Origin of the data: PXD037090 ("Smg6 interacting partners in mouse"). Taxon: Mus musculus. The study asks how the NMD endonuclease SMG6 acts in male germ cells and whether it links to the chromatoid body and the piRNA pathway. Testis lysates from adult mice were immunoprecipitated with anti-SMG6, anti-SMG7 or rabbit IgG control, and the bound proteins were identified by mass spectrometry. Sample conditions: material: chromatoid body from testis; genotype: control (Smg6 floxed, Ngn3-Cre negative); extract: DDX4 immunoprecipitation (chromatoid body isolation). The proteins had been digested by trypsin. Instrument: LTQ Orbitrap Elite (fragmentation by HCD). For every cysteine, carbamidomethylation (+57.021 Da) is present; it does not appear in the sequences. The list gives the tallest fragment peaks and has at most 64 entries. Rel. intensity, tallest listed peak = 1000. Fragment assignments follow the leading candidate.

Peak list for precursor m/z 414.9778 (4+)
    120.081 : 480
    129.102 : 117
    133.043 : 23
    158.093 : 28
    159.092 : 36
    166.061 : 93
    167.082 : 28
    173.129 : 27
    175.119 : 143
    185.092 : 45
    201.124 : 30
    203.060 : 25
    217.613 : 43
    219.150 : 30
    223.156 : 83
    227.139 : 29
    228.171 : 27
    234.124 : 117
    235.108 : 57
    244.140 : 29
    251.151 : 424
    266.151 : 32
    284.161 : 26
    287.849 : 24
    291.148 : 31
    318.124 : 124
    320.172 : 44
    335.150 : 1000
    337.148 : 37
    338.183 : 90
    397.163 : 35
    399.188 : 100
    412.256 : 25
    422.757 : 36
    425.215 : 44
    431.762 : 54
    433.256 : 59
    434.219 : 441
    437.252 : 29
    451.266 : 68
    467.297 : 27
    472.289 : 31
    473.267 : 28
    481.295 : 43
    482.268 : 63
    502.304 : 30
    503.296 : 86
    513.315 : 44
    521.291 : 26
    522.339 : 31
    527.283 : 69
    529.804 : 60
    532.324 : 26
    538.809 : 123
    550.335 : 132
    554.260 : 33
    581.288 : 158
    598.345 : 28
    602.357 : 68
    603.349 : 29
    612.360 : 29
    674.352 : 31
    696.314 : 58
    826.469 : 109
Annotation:
y2: 335.150
immonium F: 120.081
y3: 434.219
b2: 251.151
y4: 581.288
y1: 175.119
b5: 550.335
y2-NH3: 318.124
b10++: 538.809
internal-PSVD: 399.188
b3: 338.183
a2: 223.156
b4: 451.266
b10-H2O++: 529.804
b4-H2O: 433.256
y5: 696.314
b8++: 431.762
internal-PS: 185.092
b3-H2O: 320.172
b9++: 481.295
y3++: 217.613
b8-H2O++: 422.757
internal-PSV-H2O: 266.151
b9-H2O++: 472.289
a5: 522.339
y4++: 291.148
internal-SL: 201.124
internal-HSLV: 437.252
y1-NH3: 158.093
internal-PS-H2O: 167.082
internal-VK: 228.171
internal-SL-CO: 173.129
internal-PSV: 284.161
b5-H2O: 532.324
internal-VKPS: 412.256
immonium C(cam): 133.043
Suggested sequence: LHSLVKPSVDFVCR
Probability: 0.99
Intensity explained: 75%; Bonds covered: 10 of 13; From protein: Glutathione S-transferase LANCL1 (Lancl1, O89112); Precursor neutral mass: 1655.882 Da